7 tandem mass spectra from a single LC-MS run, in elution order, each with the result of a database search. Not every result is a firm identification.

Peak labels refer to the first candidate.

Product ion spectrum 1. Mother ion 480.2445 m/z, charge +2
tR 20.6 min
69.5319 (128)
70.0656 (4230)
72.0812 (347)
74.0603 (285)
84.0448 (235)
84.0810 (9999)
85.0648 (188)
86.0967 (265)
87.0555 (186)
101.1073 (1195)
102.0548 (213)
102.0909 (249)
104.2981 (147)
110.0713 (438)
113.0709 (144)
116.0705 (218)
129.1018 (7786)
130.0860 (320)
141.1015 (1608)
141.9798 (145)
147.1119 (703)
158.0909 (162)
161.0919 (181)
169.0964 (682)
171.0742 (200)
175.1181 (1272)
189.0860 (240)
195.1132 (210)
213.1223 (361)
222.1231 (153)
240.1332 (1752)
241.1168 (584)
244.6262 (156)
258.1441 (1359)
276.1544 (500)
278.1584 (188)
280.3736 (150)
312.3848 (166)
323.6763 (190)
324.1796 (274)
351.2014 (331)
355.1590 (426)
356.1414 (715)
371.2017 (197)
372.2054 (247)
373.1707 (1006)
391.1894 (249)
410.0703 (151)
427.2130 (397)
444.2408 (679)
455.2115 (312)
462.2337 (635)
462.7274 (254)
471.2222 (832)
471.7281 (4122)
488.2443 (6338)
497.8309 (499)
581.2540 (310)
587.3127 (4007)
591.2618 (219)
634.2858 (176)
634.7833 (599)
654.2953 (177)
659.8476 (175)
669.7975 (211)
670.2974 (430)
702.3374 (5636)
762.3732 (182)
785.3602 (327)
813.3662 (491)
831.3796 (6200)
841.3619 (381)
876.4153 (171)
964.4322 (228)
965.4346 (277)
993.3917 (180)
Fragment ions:
  175.1181 y1 +R
  391.1894 y3 +SE
  488.2443 y4 +P
  244.6262 y4++
  587.3127 y5 +V
  702.3374 y6 +D
  831.3796 y7 +E
  258.1441 b2 +KE
  373.1707 b3 +D
  785.3602 b7
  158.0909 y1-NH3
  471.2222 y4-NH3
  813.3662 y7-H2O
  240.1332 b2-H2O
  241.1168 b2-NH3
  355.1590 b3-H2O
  356.1414 b3-NH3
  455.2115 b4-NH3
  101.1073 a1
  471.7281 precursor-NH3++
  70.0656 imm P
  72.0812 imm V
  84.0448 imm E-H2O
  84.0810 imm K-NH3
  102.0548 imm E
Candidate: KEDVPSER
Probability: 0.99
Molecular formula: C39H66N12O16
Theoretical neutral mass: 958.4720 Da
Intensity explained: 69%
Measured neutral mass: 958.474 Da
Specificity: one end was not made by the enzyme

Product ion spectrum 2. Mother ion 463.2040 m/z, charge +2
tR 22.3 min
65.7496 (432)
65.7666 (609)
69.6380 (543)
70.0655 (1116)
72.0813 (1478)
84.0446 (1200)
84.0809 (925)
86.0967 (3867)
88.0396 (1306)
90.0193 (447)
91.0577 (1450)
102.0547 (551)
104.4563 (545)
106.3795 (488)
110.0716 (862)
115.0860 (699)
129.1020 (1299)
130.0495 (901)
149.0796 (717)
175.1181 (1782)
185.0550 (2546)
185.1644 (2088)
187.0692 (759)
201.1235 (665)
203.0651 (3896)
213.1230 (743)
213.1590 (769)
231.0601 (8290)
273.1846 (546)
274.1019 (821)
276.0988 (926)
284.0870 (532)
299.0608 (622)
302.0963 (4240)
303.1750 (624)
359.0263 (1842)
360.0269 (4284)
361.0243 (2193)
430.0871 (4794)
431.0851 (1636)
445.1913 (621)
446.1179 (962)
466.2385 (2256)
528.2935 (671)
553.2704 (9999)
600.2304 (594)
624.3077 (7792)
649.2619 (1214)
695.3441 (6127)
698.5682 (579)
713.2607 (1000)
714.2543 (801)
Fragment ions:
  175.1181 y1 +R
  303.1750 y2 +Q
  466.2385 y3 +Y
  553.2704 y4 +S
  624.3077 y5 +A
  695.3441 y6 +A
  231.0601 b2 +DD
  302.0963 b3 +A
  284.0870 b3-H2O
  88.0396 a1
  203.0651 a2
  274.1019 a3
  187.0692 DA internal
  84.0446 imm Q-NH3
Candidate: DDAASYQR
Probability: 0.99
Molecular formula: C37H56N12O16
Theoretical neutral mass: 924.3937 Da
Intensity explained: 51%
Measured neutral mass: 924.393 Da
Specificity: one end was not made by the enzyme

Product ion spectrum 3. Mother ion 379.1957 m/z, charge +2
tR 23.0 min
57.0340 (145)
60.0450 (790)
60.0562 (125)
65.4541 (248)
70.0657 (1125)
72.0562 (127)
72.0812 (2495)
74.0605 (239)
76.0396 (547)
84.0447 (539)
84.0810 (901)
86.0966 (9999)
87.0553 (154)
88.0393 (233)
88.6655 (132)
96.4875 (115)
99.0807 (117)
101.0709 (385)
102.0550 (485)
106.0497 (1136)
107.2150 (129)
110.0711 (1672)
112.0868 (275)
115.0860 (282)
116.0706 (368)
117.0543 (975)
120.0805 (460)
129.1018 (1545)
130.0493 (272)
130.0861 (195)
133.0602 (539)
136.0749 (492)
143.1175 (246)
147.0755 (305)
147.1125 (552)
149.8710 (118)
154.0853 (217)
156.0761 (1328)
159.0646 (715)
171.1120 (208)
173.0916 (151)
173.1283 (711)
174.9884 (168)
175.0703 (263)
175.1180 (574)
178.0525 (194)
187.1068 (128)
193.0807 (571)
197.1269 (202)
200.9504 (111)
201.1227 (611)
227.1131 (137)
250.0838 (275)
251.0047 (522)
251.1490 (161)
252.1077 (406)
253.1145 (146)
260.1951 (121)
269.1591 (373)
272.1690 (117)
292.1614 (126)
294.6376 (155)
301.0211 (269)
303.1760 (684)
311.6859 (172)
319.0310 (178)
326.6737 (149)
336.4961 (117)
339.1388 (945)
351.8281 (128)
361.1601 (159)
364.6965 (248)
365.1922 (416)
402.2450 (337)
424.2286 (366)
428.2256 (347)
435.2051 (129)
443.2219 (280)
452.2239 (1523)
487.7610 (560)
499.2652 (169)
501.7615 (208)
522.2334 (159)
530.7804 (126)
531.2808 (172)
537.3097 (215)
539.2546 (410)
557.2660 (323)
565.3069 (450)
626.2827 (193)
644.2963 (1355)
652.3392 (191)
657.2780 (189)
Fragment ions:
  106.0497 y1 +S
  193.0807 y2 +S
  443.2219 y4 +HI
  557.2660 y5 +N
  644.2963 y6 +S
  201.1227 b2 +LS
  452.2239 b4 +NH
  565.3069 b5 +I
  652.3392 b6 +S
  326.6737 b6++
  88.0393 y1-H2O
  175.0703 y2-H2O
  539.2546 y5-H2O
  626.2827 y6-H2O
  173.1283 a2
  424.2286 a4
  537.3097 a5
  251.1490 HI internal
  252.1077 NH internal
  339.1388 SNH internal
  365.1922 NHI internal
  60.0450 imm S
  86.0966 imm L/I
  87.0553 imm N
  110.0711 imm H
Candidate: LSNHISS
Probability: 0.98
Molecular formula: C31H52N10O12
Theoretical neutral mass: 756.3766 Da
Intensity explained: 49%
Measured neutral mass: 756.377 Da
Specificity: one end was not made by the enzyme

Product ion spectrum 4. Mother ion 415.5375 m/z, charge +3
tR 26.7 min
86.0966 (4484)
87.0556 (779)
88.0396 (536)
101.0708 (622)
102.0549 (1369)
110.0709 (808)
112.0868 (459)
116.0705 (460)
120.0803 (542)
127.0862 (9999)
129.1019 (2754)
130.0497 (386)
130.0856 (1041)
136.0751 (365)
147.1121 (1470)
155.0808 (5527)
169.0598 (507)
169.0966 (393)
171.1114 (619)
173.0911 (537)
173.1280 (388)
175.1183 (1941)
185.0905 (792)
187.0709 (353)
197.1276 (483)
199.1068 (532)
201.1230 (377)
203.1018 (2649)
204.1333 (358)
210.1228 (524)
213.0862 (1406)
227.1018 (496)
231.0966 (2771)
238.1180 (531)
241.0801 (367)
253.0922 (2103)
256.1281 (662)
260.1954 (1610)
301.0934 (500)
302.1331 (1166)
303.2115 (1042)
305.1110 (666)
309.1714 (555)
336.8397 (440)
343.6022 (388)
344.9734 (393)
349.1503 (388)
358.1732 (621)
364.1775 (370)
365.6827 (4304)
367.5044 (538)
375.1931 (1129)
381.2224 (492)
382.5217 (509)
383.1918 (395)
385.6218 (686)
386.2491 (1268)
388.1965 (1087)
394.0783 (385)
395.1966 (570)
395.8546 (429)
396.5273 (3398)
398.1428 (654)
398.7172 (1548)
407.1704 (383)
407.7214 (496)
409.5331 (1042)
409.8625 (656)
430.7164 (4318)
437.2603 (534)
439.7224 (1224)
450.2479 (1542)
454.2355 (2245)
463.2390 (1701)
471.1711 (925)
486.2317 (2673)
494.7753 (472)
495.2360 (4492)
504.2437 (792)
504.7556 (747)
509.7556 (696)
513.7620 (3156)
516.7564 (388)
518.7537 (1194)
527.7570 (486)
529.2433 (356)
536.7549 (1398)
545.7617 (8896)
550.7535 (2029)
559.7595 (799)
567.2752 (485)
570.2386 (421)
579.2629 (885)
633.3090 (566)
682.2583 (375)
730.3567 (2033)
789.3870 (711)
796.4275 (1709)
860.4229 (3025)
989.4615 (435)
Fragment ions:
  175.1183 y1 +R
  303.2115 y2 +K
  450.2479 y3 +M(+15.99)
  789.3870 y6 +D(-18.01)EL
  395.1966 y6++
  860.4229 y7 +A
  430.7164 y7++
  989.4615 y8 +E
  495.2360 y8++
  545.7617 y9++ +T
  364.1775 y9+++
  396.5273 y10+++ +P
  155.0808 b2 +GP
  256.1281 b3 +T
  682.2583 b7
  386.2491 y3-CH4SO
  796.4275 y7-CH4SO
  398.7172 y7-CH4SO++
  463.2390 y8-CH4SO++
  486.2317 y8-H2O++
  513.7620 y9-CH4SO++
  536.7549 y9-H2O++
  238.1180 b3-H2O
  127.0862 a2
  409.5331 precursor-H2O+++
  409.8625 precursor-NH3+++
  169.0598 AD(-18.01) internal
  171.1114 PT-CO internal
  199.1068 PT internal
  203.1018 TE-CO internal
  213.0862 TE-H2O internal
  231.0966 TE internal
  302.1331 TEA internal
  86.0966 imm L/I
  102.0549 imm E
  112.0868 imm R-NH3
Candidate: GPTEAD(-18.01)ELM(+15.99)KR
Probability: 0.60
Alternative assignments: GPTEADE(-18.01)LM(+15.99)KR (0.25)
Positional isomers that this scan does not fully resolve.
Measured neutral mass: 1243.591 Da

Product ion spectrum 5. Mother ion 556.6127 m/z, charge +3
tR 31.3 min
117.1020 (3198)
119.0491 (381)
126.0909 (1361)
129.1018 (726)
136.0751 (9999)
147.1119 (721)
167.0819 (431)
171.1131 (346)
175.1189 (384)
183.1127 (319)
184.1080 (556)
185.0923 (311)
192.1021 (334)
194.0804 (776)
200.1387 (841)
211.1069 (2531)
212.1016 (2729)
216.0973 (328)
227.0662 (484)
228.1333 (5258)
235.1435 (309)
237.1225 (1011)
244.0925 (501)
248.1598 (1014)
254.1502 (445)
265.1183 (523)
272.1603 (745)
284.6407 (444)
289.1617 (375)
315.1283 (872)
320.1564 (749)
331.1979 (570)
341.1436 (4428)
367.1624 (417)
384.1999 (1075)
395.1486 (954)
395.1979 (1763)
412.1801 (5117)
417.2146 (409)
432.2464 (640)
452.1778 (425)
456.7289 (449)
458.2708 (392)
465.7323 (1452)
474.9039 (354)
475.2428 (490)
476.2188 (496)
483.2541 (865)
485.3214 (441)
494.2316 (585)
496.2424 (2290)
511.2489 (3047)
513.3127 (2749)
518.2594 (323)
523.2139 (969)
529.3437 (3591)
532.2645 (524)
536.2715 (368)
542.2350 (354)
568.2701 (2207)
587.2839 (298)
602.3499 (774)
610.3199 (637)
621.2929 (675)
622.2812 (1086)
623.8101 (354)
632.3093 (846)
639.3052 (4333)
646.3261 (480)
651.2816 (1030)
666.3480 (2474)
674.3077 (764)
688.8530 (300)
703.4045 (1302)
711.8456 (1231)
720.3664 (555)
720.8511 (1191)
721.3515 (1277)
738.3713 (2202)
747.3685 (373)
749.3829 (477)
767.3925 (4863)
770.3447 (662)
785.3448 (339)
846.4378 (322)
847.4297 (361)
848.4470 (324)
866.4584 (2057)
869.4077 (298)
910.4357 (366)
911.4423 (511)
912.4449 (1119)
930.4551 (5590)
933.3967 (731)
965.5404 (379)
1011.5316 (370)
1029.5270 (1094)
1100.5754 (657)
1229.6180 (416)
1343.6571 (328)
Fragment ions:
  147.1119 y1 +K
  248.1598 y2 +T
  666.3480 y5 +K(+27.99)MM
  767.3925 y6 +T
  384.1999 y6++
  930.4551 y7 +Y
  465.7323 y7++
  1029.5270 y8 +V
  1100.5754 y9 +A
  1229.6180 y10 +E
  1343.6571 y11 +N
  720.8511 y12++ +P
  228.1333 b2 +VQ
  568.2701 b5 +PNE
  639.3052 b6 +A
  738.3713 b7 +V
  129.1018 y1-H2O
  749.3829 y6-H2O
  912.4449 y7-H2O
  456.7289 y7-H2O++
  711.8456 y12-H2O++
  211.1069 b2-NH3
  621.2929 b6-H2O
  622.2812 b6-NH3
  720.3664 b7-H2O
  721.3515 b7-NH3
  200.1387 a2
  171.1131 AV internal
  216.0973 NE-CO internal
  237.1225 YT-CO internal
  244.0925 NE internal
  265.1183 YT internal
  136.0751 imm Y
Candidate: VQPNEAVYTK(+27.99)MMTK
Probability: 0.70
Alternative assignments: VQPNEAVYTKMMTK(+27.99) (0.15)
Positional isomers that this scan does not fully resolve.
Measured neutral mass: 1666.816 Da

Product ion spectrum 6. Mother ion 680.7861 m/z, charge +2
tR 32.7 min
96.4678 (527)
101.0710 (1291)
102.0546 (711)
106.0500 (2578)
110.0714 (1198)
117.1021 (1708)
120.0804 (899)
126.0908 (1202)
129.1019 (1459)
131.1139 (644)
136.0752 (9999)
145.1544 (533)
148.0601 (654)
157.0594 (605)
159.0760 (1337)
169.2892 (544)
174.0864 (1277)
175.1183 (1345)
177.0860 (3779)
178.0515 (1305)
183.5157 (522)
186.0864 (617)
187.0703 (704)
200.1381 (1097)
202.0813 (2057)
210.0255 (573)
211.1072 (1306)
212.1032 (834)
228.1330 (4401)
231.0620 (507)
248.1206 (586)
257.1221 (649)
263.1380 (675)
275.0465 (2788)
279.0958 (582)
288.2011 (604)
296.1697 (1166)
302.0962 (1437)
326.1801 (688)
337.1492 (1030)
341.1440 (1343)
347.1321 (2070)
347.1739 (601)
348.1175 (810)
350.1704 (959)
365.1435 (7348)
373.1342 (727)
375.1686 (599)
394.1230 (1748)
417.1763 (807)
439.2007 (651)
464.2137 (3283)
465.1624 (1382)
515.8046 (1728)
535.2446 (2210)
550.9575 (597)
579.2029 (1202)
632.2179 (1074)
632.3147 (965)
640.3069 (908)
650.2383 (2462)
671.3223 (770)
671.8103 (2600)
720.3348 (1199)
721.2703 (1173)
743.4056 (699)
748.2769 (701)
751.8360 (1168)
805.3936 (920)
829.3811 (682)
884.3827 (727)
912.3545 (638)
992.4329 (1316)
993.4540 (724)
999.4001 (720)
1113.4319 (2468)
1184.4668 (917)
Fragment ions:
  106.0500 y1 +S
  177.0860 y2 +A
  248.1206 y3 +A
  202.0813 b2 +NS
  365.1435 b3 +Y
  464.2137 b4 +V
  535.2446 b5 +A
  720.3348 b7 +GQ
  1113.4319 b10 +YDD
  1184.4668 b11 +A
  159.0760 y2-H2O
  347.1321 b3-H2O
  348.1175 b3-NH3
  174.0864 a2
  337.1492 a3
  186.0864 GQ internal
  187.0703 DA internal
  228.1330 VAG internal
  231.0620 DD internal
  257.1221 AGQ internal
  263.1380 YV internal
  279.0958 YD internal
  302.0962 DDA internal
  350.1704 SYV internal
  373.1342 DDAA internal
  394.1230 YDD internal
  465.1624 YDDA internal
  101.0710 imm Q
  136.0752 imm Y
Candidate: NSYVAGQYDDAAS
Probability: 0.99
Molecular formula: C57H81N15O24
Theoretical neutral mass: 1359.5579 Da
Intensity explained: 55%
Measured neutral mass: 1359.558 Da
Specificity: one end was not made by the enzyme

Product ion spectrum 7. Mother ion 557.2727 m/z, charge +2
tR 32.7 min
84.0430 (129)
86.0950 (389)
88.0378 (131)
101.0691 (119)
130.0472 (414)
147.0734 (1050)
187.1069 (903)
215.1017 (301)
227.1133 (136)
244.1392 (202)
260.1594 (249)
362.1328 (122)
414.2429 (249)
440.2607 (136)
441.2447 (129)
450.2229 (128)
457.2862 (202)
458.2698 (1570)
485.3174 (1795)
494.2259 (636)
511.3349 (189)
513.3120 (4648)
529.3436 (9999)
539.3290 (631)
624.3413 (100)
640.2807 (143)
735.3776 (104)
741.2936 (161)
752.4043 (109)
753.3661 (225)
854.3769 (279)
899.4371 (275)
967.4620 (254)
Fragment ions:
  260.1594 y2 +LQ
  624.3413 y5 +NHL
  752.4043 y6 +Q
  899.4371 y7 +M(+15.99)
  450.2229 y7++
  215.1017 b2 +DV
  362.1328 b3 +M(+15.99)
  741.2936 b6 +QNH
  854.3769 b7 +L
  967.4620 b8 +L
  735.3776 y6-NH3
  88.0378 a1
  187.1069 a2
  84.0430 imm Q-NH3
  86.0950 imm L/I
  101.0691 imm Q
Candidate: DVM(+15.99)QNHLLQ
Probability: 0.90
Molecular formula: C46H76N14O16S
Theoretical neutral mass: 1112.5284 Da
Intensity explained: 14%
Measured neutral mass: 1112.531 Da
Specificity: one end was not made by the enzyme

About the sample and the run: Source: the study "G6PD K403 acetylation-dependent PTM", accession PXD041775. Sample source (organism): Homo sapiens. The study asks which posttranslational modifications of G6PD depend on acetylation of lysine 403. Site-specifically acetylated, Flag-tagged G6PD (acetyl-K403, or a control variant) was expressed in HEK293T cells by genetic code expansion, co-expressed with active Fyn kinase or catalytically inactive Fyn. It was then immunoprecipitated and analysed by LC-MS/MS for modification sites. Anti-Flag immunoprecipitation of G6PD, SDS-PAGE band excision, DTT/iodoacetamide, in-gel trypsin digestion, C18 desalting; nano reversed-phase LC (Reprosil, 60 min gradient), Q Exactive Plus positive mode, top-10 HCD. Sample details: strain: HEK293T; material: immunoprecipitated Flag-tagged G6PD (gel band); extract: anti-Flag immunoprecipitation, in-gel tryptic digest. The peptides come from proteins digested with trypsin. The technique used to fragment the peptides was HCD.